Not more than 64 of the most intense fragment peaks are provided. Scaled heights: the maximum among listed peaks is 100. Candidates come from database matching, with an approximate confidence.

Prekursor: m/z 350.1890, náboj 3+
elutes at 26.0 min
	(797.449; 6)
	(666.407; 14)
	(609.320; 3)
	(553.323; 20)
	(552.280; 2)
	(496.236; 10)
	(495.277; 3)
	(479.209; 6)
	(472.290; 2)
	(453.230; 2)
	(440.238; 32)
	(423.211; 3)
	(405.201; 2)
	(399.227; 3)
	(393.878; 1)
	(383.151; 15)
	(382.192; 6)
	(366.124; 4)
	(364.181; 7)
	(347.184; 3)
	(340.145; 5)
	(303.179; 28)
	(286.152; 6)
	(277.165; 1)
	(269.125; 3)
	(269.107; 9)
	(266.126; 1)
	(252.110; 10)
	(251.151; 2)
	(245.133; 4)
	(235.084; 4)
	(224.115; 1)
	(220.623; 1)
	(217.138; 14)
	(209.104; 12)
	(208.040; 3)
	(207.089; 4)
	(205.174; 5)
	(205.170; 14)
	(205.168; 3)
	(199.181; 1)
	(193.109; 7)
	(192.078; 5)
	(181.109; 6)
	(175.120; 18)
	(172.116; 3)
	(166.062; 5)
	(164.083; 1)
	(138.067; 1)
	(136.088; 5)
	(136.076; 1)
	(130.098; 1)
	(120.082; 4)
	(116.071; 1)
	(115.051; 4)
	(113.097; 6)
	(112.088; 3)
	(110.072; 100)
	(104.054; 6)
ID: (+43.01)-AHMLLHQR
Probability: 0.99
Competing matches: n/a
Error: +5.3 ppm; Taxon: Homo sapiens; Measured neutral mass: 1047.545 Da
Ions assigned: {"imm. M": 104.054, "imm. H": 110.072, "imm. R-NH3": 112.088, "b1": 115.051, "y1": 175.120, "b3^2+": 192.078, "int. ML-CO": 217.138, "y3^2+": 220.623, "a2": 224.115, "int. ML": 245.133, "int. LH": 251.151, "b2": 252.110, "int. HQ": 266.126, "int. HM": 269.107, "y4^2+": 277.165, "y2-NH3": 286.152, "y2": 303.179, "int. HML": 382.192, "b3": 383.151, "y6^2+": 399.227, "y3-NH3": 423.211, "y3": 440.238, "int. HMLL": 495.277, "b4": 496.236, "y4": 553.323, "b5": 609.320, "y5": 666.407, "y6": 797.449}

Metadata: The sample originates from Homo sapiens. Sample conditions: strain: U2OS; material: cells; method: Q Exactive HF; fraction: F3. Cleavage enzyme: trypsin. The fragments were produced by HCD.